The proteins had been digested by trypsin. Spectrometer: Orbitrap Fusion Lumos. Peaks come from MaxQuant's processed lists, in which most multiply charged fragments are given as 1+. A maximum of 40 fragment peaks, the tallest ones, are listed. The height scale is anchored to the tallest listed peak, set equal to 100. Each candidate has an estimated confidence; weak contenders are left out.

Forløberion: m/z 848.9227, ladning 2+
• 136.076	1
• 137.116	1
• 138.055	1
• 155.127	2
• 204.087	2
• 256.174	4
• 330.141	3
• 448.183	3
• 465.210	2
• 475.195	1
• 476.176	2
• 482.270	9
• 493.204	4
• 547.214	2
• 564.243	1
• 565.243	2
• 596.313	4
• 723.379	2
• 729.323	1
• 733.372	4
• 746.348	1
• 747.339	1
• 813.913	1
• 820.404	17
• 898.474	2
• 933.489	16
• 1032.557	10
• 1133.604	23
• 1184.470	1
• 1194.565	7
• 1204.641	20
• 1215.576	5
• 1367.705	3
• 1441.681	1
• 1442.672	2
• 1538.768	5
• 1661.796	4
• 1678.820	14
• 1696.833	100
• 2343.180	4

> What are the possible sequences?
ASGNYATVISHNPETK(+8.01)
Certainty: 0.99

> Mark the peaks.
136.076 (imm Y) | 137.116 (y1-H2O) | 155.127 (y1) | 256.174 (y2) | 330.141 (b4) | 465.210 (a5) | 475.195 (b5-H2O) | 476.176 (b5-NH3) | 482.270 (y4) | 493.204 (b5) | 547.214 (b6-NH3) | 564.243 (b6) | 596.313 (y5) | 733.372 (y6) | 746.348 (b8-H2O) | 820.404 (y7) | 933.489 (y8) | 1032.557 (y9) | 1133.604 (y10) | 1204.641 (y11) | 1215.576 (b12) | 1367.705 (y12) | 1441.681 (b14) | 1442.672 (b14 13C) | 1538.768 (y14) | 1696.833 (precursor)

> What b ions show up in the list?
b4, b5, b6, b12 and b14.